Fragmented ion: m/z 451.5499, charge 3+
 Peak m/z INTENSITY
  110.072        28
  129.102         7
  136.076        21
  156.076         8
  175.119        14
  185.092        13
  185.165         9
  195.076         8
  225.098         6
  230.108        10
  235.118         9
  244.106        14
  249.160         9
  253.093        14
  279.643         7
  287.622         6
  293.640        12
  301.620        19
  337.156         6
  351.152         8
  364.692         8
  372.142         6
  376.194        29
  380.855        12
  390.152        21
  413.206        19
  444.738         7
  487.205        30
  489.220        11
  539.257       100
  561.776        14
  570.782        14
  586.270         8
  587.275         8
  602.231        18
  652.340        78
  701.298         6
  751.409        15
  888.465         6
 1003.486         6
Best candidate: DPHN(deam)HVLYSNR (very high, 99%)
Chemical formula: C58H85N19O19 | Monoisotopic mass: 1351.6269 Da | Precursor mass error: +0.7 ppm | Matched intensity: 83% | Protein match: Stress-induced-phosphoprotein 1 (STIP1, P31948) | Location: 34-44 | Order taken from the database: S9-N10
Fragment annotation: y1 (175.119) | y3 (376.194) | y4 (539.257) | y5 (652.340) | y6 (751.409) | y7 (888.465) | y7(2+) (444.738) | y8 (1003.486) | y9(2+) (570.782) | y9(3+) (380.855) | y10(3+) (413.206) | b5 (602.231) | b5(2+) (301.620) | b6 (701.298) | b6(2+) (351.152) | b8(2+) (489.220) | y9-H2O(2+) (561.776) | b2-H2O (195.076) | a2 (185.092) | internal HN(deam)-CO (225.098) | internal PH (235.118) | internal HN(deam) (253.093) | internal HN(deam)H (390.152) | internal PHN(deam)H (487.205) | internal PHN(deam)HV (586.270) | imm. H (110.072) | imm. Y (136.076)

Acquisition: Source species: Homo sapiens. Recorded for this sample: run type: fraction series; strain: Hep3B; material: cells; health: hepatocellular carcinoma; method: Q Exactive, data-dependent LC-MS/MS; fraction: fraction 18. The spectra were recorded with HCD fragmentation.